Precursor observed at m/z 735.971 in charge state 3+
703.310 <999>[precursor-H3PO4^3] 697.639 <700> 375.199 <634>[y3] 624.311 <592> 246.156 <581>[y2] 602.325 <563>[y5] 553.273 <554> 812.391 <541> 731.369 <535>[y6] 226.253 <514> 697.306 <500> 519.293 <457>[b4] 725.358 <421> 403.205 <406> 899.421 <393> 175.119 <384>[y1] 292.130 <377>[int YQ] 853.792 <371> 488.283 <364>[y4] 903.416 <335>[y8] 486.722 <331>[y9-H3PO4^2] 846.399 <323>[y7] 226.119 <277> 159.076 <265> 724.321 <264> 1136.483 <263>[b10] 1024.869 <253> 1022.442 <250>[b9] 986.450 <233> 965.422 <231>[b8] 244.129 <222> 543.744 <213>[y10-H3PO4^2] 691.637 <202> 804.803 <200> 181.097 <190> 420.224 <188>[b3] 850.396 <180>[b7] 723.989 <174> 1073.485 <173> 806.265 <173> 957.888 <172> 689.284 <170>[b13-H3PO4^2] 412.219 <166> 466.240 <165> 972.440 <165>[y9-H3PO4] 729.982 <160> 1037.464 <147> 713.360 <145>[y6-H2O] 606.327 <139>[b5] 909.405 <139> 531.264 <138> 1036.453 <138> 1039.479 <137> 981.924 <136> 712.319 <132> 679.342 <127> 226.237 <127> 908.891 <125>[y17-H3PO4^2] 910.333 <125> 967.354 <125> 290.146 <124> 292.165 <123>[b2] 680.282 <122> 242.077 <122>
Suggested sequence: KYQVSEDDGNS(+79.97)GDENLEAR - 99%
Modified residues: phosphorylation on S11 | Cleavages seen: 16 of 18 | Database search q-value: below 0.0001 | Neutral mass: 2204.891 Da

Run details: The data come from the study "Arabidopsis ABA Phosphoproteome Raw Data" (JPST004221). Sample organism: Arabidopsis thaliana. Experimental condition: strain: Col-0; genotype: wild type; material: shoot; treatment: abscisic acid (ABA); dose: 50 µM; time: 90 min; extract: phosphopeptide enrichment (HAMMOC). Digested with trypsin. Fragmentation: HCD; instrument: Q Exactive.